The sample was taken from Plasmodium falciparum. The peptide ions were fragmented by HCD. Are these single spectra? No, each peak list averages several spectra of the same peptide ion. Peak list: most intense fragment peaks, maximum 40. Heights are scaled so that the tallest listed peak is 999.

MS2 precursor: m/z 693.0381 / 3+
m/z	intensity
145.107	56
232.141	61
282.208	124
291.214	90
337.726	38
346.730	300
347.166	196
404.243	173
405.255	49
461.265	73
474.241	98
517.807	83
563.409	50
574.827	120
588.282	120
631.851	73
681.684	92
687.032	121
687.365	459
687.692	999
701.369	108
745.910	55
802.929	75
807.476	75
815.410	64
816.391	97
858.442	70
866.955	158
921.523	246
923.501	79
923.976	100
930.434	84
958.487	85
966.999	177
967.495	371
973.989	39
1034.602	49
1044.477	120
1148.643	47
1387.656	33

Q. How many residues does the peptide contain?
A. 14 amino acid residues.

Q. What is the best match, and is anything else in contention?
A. [iTRAQ4plex]-SNQNINNNINDEK[iTRAQ4plex]K[iTRAQ4plex]
Probability correct: 0.99

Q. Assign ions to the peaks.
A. 145.107 = whole tag | 232.141 = b1 | 282.208 = y2²⁺ | 291.214 = y1 | 337.726 = y3-H2O²⁺ | 346.730 = y3²⁺ | 404.243 = y4²⁺ | 461.265 = y5²⁺ | 474.241 = b3 | 517.807 = y6²⁺ | 563.409 = y2 | 574.827 = y7²⁺ | 588.282 = b4 | 631.851 = y8²⁺ | 687.032 = parent-H2O³⁺ | 687.365 = parent-NH3³⁺ | 687.692 = parent-NH3³⁺ 13C | 701.369 = b5 | 807.476 = y4 | 815.410 = b6 | 921.523 = y5 | 1034.602 = y6 | 1148.643 = y7